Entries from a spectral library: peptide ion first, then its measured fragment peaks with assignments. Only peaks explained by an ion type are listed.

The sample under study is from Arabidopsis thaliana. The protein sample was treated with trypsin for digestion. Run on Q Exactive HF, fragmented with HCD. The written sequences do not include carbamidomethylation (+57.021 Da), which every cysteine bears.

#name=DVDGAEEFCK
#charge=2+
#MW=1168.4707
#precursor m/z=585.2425
- 102.056|2 immonium E
- 120.081|3 immonium F
- 129.102|4 y1-18
- 130.086|3 y1-17
- 147.113|6 y1
- 173.055|3 int(DG)
- 187.108|100 a2
- 215.103|21 b2
- 244.093|4 int(DGA)
- 289.132|2 y2-18
- 307.144|14 y2
- 308.105|2 int(FC)
- 330.130|4 b3
- 387.151|2 b4
- 454.213|12 y3
- 565.250|2 y4-18
- 583.254|8 y4
- 694.287|3 y5-18
- 712.297|10 y5
- 783.334|5 y6
- 840.354|19 y7
- 937.371|3 y8-18
- 938.361|1 y8-17
- 955.383|44 y8
$$$$
Match probability: 0.99

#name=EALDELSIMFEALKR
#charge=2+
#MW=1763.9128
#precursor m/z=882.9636
- 175.120|11 y1
- 201.087|43 b2
- 229.119|13 int(LD)
- 314.171|12 b3
- 358.163|17 int(LDE)
- 411.183|15 b4-18
- 416.298|11 y3
- 429.201|15 b4
- 558.235|18 b5
- 604.351|10 y10(2+)
- 763.447|24 y6
- 873.959|16 precursor-18(2+)
- 894.492|80 y7
- 1007.576|15 y8
- 1094.604|100 y9
- 1207.678|45 y10
- 1336.711|13 y11
- 1451.743|21 y12
$$$$
Match probability: 0.99

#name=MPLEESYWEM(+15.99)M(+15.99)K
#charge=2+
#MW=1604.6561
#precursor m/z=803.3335
- 104.053|49 immonium M
- 129.102|16 y1-18
- 136.076|28 immonium Y
- 147.113|21 y1
- 201.105|32 a2
- 229.101|20 b2
- 340.185|71 int(PLE)
- 342.184|100 b3
- 377.183|21 y3-64
- 441.184|17 y3
- 469.227|60 int(PLEE)
- 471.225|79 b4
- 570.222|22 y4
- 600.262|16 b5
- 705.811|25 y11-64(2+)
- 737.810|57 y11(2+)
- 756.316|18 y5
- 771.336|67 precursor-64(2+)
- 942.396|30 y7-64
- 1006.398|32 y7
- 1071.446|17 y8-64
- 1135.444|33 y8
- 1200.495|30 y9-64
- 1264.495|21 y9
- 1313.571|24 y10-64
$$$$
Match probability: 0.99

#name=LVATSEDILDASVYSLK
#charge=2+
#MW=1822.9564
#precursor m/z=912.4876
- 129.103|7 y1-18
- 130.086|6 y1-17
- 136.076|15 immonium Y
- 147.113|15 y1
- 173.092|14 int(AT)
- 185.165|78 a2
- 213.160|100 b2
- 260.197|5 y2
- 284.196|29 b3
- 332.110|12 int(SED)
- 347.229|25 y3
- 385.244|17 b4
- 433.157|13 int(TSED)
- 454.267|6 b5-18
- 510.293|29 y4
- 609.363|6 y5
- 696.389|22 y6
- 716.346|19 b7
- 767.430|29 y7
- 797.407|5 y15-18(2+)
- 882.459|54 y8
- 995.542|72 y9
- 1108.621|19 y10
- 1223.653|33 y11
- 1352.687|25 y12
- 1439.729|36 y13
- 1540.769|28 y14
- 1611.814|27 y15
$$$$
Match probability: 0.99